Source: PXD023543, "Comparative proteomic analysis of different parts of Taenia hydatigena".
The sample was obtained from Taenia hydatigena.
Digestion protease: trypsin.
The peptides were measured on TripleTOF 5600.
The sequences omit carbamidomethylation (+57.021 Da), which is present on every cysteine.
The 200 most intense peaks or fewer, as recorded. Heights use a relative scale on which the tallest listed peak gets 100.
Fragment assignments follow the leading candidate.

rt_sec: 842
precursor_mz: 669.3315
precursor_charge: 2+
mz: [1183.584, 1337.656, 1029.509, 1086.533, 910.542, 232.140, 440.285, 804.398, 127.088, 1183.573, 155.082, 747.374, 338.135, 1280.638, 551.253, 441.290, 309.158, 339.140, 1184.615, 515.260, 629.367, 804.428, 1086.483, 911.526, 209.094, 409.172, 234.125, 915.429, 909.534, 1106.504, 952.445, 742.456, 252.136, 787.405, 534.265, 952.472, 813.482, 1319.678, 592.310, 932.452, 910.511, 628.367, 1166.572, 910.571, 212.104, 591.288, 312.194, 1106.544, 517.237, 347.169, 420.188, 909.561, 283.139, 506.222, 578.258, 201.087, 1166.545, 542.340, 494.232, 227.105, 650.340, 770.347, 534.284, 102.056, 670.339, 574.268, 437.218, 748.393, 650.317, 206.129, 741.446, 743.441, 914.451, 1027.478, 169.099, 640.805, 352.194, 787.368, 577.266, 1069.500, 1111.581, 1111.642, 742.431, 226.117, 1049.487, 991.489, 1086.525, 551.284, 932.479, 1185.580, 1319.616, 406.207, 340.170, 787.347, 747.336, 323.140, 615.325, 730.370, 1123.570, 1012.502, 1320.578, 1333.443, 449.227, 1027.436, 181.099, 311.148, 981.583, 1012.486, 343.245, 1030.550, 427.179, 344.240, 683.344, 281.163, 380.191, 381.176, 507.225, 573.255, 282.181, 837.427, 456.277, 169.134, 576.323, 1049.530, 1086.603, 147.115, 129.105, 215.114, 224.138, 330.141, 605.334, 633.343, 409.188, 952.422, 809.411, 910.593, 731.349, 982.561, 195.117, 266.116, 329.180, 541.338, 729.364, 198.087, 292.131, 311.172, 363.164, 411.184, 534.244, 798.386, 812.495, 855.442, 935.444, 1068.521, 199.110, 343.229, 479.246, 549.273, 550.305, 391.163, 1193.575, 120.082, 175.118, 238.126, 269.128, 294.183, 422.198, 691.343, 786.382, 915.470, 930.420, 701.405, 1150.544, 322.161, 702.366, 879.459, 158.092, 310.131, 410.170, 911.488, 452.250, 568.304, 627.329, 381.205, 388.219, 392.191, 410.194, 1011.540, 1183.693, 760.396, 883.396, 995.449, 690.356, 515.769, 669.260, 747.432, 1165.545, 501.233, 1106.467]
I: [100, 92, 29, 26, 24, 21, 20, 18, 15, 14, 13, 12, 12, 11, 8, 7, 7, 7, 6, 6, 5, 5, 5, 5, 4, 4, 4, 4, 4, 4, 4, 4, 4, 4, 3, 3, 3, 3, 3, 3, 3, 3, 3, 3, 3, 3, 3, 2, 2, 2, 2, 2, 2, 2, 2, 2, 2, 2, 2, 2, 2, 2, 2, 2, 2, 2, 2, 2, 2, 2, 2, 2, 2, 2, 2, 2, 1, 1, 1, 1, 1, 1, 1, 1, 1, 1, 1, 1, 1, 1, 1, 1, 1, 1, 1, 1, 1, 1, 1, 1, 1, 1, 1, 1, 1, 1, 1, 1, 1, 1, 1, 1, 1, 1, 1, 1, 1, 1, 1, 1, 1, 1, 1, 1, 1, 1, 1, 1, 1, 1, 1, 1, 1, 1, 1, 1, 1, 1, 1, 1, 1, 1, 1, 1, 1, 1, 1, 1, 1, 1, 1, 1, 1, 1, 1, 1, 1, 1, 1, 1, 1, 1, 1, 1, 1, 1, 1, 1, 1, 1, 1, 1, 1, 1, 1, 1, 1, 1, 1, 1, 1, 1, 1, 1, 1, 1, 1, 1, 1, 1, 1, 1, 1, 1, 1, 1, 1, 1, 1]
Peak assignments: 175.118: y1+, 232.140: y2+, 347.169: y3+, 494.232: y4+, 551.253: y5+, 650.317: y6+, 747.374: y7+, 804.398: y8+, 932.452: y9+, 1029.509: y10+, 515.260: y10++, 1086.533: y11+, 1183.584: y12+, 1280.638: y13+, 155.082: b2+, 252.136: b3+, 309.158: b4+, 406.207: b5+, 534.265: b6+, 591.288: b7+, 787.405: b9+, 991.489: b11+, 1106.544: b12+, 158.092: y1-NH3+, 215.114: y2-NH3+, 330.141: y3-NH3+, 729.364: y7-H2O+, 786.382: y8-H2O+, 787.368: y8-NH3+, 914.451: y9-H2O+, 915.429: y9-NH3+, 1012.502: y10-NH3+, 1068.521: y11-H2O+, 1069.500: y11-NH3+, 1166.572: y12-NH3+, 234.125: b3-H2O+, 517.237: b6-NH3+, 574.268: b7-NH3+, 127.088: a2+, 224.138: a3+, 281.163: a4+, 1337.656: parent+, 226.117: int. PQ, 283.139: int. GPQ, 311.172: int. GPVG, 380.191: int. PGPQ, 120.082: imm F
Suggested sequence: GPPGPQGPVGFDGR, 0.99
Molecular formula: C59H88N18O18; Theoretical neutral mass: 1336.6524 Da; Error: -3.0 ppm; Cleavages seen: 13 of 13; From protein: Collagen alpha-1(IV) chain (TASK_LOCUS3421, A0A158R7A0); Measured neutral mass: 1336.648 Da